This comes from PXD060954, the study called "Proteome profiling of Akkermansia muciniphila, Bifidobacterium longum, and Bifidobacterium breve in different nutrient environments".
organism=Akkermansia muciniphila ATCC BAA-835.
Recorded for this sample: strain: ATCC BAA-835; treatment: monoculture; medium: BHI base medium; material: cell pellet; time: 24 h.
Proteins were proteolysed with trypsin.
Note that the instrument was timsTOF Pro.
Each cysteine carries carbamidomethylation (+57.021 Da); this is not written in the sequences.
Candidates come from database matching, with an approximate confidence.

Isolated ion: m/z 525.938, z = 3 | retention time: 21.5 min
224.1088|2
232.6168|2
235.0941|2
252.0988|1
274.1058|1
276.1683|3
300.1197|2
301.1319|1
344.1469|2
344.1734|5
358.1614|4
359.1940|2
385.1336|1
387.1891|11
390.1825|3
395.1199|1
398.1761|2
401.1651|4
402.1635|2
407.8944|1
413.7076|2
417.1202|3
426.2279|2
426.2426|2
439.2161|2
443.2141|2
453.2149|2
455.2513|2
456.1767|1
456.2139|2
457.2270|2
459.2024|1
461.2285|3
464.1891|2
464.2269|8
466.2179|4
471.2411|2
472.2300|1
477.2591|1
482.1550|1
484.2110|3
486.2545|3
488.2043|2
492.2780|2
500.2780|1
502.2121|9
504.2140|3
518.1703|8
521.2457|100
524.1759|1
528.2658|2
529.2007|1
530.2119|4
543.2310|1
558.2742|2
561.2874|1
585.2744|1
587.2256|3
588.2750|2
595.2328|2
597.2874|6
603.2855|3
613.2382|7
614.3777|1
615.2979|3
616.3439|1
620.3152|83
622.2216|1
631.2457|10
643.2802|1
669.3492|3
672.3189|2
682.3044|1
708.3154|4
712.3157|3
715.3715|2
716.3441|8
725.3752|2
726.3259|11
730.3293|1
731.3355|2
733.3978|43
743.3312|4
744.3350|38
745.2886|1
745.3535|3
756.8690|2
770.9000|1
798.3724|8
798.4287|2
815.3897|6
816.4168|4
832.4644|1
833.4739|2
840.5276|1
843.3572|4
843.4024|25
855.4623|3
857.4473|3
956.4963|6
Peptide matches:
1) TGDIDELVLVGGMTR (0.99)
Elemental formula: C66H114N18O24S
Calculated monoisotopic mass: 1574.7974 Da
Explained intensity: 70%
Bond coverage: 10 of 14
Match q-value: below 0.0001
Protein's organism: Akkermansia muciniphila
Measured neutral mass: 1574.792 Da
Order not fixed by the main ion series: T1-D3, G12-M13, T14-R15
Fragment annotation: 224.1088 -> y4-NH3++ | 232.6168 -> y4++ | 274.1058 -> b3 | 276.1683 -> y2 | 358.1614 -> IDE internal | 387.1891 -> b4 | 390.1825 -> y3-NH3 | 401.1651 -> GDID internal | 457.2270 -> DELV internal | 464.2269 -> y4 | 471.2411 -> IDEL internal | 484.2110 -> b5-H2O | 502.2121 -> b5 | 504.2140 -> y5-NH3 | 521.2457 -> y5 | 603.2855 -> y6-NH3 | 613.2382 -> b6-H2O | 620.3152 -> y6 | 631.2457 -> b6 | 716.3441 -> a7 | 726.3259 -> b7-H2O | 733.3978 -> y7 | 744.3350 -> b7 | 832.4644 -> y8 | 843.4024 -> b8 | 956.4963 -> b9